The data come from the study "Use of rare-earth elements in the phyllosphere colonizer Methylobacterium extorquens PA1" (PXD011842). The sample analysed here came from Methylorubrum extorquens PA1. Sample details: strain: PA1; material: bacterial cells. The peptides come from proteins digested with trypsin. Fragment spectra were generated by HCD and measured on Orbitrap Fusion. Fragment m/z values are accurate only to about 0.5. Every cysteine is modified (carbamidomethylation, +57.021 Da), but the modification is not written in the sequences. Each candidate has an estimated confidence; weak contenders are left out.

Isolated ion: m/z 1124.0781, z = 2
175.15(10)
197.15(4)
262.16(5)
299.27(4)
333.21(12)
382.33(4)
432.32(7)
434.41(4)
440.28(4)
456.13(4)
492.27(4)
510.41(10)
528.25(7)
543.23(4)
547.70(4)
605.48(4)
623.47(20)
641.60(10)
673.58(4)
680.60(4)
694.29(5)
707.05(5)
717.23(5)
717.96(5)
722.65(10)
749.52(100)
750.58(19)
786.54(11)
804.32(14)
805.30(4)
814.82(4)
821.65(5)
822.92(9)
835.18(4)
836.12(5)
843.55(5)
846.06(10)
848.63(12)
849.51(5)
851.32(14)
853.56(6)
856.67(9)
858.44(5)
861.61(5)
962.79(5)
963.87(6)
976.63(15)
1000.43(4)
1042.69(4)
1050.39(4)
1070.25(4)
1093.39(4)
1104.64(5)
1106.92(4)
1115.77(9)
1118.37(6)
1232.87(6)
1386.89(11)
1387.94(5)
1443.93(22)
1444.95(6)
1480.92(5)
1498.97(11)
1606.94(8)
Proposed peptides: {"GATLGGALYGPGGAQGAVPGYVASR": 0.99}
PTMs: none; Chemical formula: C99H155N29O31; Calculated mass: 2246.1444 Da; Precursor mass error: -1.2 ppm; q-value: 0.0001; Precursor neutral mass: 2246.142 Da; Order not fixed by the main ion series: G1-A7, P11-G12, G13-A14, G16-A17, P19-Y21
Ion assignments: 175.15 = y1 | 262.16 = y2 | 333.21 = y3 | 382.33 = b5-18 | 432.32 = y4 | 510.41 = b7-18 | 528.25 = b7 | 623.47 = b8-18 | 641.60 = b8 | 722.65 = y16^2+ | 749.52 = y7 | 750.58 = y7 M+1 | 786.54 = b9-18 | 804.32 = b9 or y17^2+ | 843.55 = b10-18 | 848.63 = y8 | 849.51 = y8 M+1 | 861.61 = b10 | 976.63 = y10 | 1104.64 = y11 | 1232.87 = y13 | 1386.89 = y15 | 1387.94 = y15 M+1 | 1443.93 = y16 | 1444.95 = y16 M+1 | 1480.92 = b18-18 | 1498.97 = b18 | 1606.94 = y17